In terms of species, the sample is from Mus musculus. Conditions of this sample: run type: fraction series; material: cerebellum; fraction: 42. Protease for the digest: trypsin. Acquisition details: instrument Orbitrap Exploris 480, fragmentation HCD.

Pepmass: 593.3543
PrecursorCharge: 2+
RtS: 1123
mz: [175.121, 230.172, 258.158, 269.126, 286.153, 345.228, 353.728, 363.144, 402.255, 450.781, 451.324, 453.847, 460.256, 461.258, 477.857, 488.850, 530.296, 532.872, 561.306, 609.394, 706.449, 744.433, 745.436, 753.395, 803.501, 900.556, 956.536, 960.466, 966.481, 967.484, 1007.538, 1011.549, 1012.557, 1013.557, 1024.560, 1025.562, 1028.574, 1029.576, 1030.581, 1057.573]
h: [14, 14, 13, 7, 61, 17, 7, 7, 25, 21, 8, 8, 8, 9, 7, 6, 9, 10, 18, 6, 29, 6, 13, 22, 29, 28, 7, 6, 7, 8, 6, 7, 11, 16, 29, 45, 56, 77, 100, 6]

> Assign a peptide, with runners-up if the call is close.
{"[Acetyl]-SRPPPTGK[TMTpro]": "99%"}

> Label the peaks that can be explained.
y1 at 451.324, y3 at 609.394, y4 at 706.449, y4++ at 353.728, y5 at 803.501, y5++ at 402.255, y6 at 900.556, y6++ at 450.781, b2 at 286.153, b2-NH3 at 269.126, a2 at 258.158

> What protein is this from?
Rho-associated protein kinase 2 (Rock2, P70336), residues 2 to 9.